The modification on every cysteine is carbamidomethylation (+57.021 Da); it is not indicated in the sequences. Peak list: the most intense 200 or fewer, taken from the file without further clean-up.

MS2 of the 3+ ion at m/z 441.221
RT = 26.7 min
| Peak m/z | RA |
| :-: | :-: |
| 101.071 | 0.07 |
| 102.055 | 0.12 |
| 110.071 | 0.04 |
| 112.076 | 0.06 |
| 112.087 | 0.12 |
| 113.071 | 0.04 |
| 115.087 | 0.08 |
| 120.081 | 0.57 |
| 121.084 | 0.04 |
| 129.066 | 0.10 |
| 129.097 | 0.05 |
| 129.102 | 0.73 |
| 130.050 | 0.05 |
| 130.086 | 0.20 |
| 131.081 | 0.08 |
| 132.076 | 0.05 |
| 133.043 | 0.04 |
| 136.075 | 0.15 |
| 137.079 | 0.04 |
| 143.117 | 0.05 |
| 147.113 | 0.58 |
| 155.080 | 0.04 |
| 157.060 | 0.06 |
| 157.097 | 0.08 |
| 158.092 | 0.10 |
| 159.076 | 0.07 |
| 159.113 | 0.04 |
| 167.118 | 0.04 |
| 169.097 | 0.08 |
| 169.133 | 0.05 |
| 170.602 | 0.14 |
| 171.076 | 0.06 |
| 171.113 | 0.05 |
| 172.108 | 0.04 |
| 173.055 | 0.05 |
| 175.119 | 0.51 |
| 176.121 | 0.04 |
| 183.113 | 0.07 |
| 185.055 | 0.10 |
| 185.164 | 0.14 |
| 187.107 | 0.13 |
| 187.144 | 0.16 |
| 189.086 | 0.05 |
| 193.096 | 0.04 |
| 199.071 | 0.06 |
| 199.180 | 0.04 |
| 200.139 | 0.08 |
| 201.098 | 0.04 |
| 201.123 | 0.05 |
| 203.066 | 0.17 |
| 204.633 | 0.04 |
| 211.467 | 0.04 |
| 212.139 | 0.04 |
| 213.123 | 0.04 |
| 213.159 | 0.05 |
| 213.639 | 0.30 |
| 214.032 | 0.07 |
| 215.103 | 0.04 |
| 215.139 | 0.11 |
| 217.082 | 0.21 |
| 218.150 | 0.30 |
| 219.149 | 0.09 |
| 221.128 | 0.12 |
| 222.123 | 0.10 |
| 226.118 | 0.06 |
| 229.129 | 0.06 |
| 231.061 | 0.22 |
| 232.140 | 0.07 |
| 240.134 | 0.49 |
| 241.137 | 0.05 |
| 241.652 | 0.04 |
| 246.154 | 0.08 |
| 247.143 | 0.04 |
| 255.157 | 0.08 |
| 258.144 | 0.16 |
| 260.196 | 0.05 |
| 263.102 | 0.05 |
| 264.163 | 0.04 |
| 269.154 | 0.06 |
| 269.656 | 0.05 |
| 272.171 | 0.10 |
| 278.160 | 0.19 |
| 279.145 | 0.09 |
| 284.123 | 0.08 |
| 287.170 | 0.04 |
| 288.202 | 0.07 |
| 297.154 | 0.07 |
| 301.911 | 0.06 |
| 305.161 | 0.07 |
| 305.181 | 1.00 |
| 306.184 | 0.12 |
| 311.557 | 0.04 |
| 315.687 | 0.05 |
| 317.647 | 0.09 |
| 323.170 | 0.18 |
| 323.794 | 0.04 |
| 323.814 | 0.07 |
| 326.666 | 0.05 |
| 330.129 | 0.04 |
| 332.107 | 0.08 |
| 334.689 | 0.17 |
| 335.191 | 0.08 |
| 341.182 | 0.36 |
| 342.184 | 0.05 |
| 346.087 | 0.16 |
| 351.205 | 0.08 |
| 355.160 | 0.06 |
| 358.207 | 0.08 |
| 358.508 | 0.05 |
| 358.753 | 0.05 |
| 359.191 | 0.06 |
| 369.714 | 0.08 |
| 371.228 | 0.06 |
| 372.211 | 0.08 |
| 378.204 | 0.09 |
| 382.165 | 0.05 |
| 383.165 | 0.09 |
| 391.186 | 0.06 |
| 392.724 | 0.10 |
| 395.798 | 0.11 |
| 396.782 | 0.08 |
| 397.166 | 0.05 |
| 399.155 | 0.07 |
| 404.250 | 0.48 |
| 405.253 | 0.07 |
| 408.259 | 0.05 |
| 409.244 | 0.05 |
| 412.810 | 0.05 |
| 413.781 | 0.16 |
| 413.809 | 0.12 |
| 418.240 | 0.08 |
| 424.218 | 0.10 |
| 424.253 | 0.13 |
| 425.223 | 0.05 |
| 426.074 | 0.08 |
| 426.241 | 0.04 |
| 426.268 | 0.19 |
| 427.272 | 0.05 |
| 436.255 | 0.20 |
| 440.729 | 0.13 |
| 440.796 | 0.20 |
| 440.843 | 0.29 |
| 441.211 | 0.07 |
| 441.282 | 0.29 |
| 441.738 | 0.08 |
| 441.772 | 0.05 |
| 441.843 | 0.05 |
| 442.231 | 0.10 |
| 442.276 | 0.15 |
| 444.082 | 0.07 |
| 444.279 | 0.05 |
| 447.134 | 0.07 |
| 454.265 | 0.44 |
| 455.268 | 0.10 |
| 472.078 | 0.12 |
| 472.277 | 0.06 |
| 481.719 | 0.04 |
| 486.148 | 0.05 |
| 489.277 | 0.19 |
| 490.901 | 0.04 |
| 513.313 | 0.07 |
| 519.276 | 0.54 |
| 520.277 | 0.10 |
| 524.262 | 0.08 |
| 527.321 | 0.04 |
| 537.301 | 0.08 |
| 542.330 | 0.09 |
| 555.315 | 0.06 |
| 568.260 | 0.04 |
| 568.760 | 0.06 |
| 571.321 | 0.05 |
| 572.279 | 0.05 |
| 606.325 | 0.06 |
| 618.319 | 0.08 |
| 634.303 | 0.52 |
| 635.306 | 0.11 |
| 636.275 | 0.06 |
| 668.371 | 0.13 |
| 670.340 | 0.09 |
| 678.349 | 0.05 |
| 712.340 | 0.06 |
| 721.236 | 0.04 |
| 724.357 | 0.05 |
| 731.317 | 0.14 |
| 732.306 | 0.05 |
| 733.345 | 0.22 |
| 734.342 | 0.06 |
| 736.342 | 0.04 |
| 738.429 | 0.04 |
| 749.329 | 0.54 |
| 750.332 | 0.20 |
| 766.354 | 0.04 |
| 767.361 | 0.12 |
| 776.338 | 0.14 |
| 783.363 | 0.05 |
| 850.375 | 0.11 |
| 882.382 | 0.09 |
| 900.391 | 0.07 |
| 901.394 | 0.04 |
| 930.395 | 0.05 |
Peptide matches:
1. EKTITDDDVSAK (99%)
Modified residues: none; Intensity explained: 38%; Protein: Uncharacterized protein (AWC38_SpisGene4534, A0A2B4SQ90); Residues: 35-46; Protein's organism: Stylophora pistillata; Observed mass: 1320.641 Da; Termini: one end was not made by the enzyme
Ion assignments:
147.113	y1
218.150	y2
305.181	y3
404.250	y4
519.276	y5
634.303	y6
749.329	y7
850.375	y8
258.144	b2
359.191	b3
472.277	b4
129.102	y1-H2O
130.086	y1-NH3
200.139	y2-H2O
201.123	y2-NH3
287.170	y3-H2O
731.317	y7-H2O
732.306	y7-NH3
240.134	b2-H2O
341.182	b3-H2O
454.265	b4-H2O
555.315	b5-H2O
278.160	b5-H2O^2+
670.340	b6-H2O
900.391	b8-H2O
102.055	a1
444.279	a4
330.129	int DDV
332.107	int TDD
346.087	int DDD
447.134	int TDDD
241.137	b2-H2O M+1
306.184	y3 M+1
342.184	b3-H2O M+1
405.253	y4 M+1
455.268	b4-H2O M+1
520.277	y5 M+1
635.306	y6 M+1
750.332	y7 M+1
901.394	b8-H2O M+1

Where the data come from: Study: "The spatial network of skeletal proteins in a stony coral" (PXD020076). The sample was taken from Stylophora pistillata. Sample details: material: skeleton (cleaned skeletal powder); treatment: BS3 cross-linking; extract: EDTA-insoluble skeletal organic matrix. Proteins were cut into peptides with trypsin. Which instrument? Q Exactive HF.